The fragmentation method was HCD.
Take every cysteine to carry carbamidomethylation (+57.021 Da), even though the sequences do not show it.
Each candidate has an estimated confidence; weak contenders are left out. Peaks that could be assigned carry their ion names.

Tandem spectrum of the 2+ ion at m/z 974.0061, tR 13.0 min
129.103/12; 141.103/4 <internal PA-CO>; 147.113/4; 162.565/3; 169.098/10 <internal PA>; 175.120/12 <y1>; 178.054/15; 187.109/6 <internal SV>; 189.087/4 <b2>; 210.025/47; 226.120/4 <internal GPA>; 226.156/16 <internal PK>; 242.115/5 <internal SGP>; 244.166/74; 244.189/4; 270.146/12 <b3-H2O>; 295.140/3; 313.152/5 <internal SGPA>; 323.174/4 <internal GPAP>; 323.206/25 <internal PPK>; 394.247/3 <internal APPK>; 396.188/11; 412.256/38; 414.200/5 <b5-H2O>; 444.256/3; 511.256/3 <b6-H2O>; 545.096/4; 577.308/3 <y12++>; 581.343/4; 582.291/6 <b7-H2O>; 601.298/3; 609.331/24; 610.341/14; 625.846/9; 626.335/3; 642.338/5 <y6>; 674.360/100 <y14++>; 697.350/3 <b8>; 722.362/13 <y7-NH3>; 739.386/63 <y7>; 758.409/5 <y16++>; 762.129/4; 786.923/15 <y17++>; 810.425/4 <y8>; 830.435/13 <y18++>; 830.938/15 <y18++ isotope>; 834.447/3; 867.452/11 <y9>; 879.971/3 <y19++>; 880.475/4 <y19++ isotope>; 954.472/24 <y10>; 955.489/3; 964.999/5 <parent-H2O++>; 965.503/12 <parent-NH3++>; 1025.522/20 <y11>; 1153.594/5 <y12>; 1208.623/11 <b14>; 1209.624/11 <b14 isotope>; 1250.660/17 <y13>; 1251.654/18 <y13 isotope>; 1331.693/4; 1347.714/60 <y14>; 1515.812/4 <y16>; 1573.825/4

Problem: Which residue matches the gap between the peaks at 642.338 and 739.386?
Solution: The gap comes to 97.048. The residue that fits is proline (P), residue mass 97.053.

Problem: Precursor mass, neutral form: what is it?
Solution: (m/z − 1.00728) × 2 = 1945.998 Da.

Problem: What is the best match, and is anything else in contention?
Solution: TSVSGPAPPKASGAPPGGQQR
Estimated confidence: confident